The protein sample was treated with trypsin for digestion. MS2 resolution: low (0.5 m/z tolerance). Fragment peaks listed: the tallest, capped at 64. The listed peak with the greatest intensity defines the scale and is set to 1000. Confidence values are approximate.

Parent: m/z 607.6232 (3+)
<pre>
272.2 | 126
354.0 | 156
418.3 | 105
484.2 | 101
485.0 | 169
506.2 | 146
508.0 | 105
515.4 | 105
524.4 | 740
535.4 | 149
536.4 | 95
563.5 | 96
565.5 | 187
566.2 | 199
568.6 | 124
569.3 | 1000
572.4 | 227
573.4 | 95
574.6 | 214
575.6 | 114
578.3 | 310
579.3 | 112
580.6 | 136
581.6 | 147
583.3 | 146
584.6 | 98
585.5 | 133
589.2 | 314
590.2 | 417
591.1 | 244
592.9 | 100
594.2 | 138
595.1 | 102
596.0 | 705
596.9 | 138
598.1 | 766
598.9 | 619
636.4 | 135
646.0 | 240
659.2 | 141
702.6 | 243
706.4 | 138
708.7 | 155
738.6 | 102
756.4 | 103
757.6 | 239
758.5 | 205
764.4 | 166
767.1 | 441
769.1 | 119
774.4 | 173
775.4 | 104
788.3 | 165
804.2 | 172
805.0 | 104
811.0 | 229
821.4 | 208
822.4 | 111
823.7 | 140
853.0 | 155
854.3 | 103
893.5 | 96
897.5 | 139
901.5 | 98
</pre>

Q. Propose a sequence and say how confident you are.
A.
#1 C(cam)QELKDILDKC(cam)NER (prob. 99%)

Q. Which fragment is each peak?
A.
418.3 y3
524.4 y8^2
578.3 y4
579.3 y4 iso1
646.0 y10^2
702.6 y11^2 or b11^2
706.4 y5
767.1 y12^2
774.4 b6
775.4 b6 iso1
821.4 y6
822.4 y6 iso1

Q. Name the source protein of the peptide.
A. Ubiquinol-cytochrome C reductase hinge domain-containing protein (A0A8W8K3G1), residues 47 to 60; it is shared, with other genes numbering 4.

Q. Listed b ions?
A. b6.

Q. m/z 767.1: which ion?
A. m/z 767.1 corresponds to y12^2, i.e. the last 12 residues (ELKDILDKCNER), charge 2+.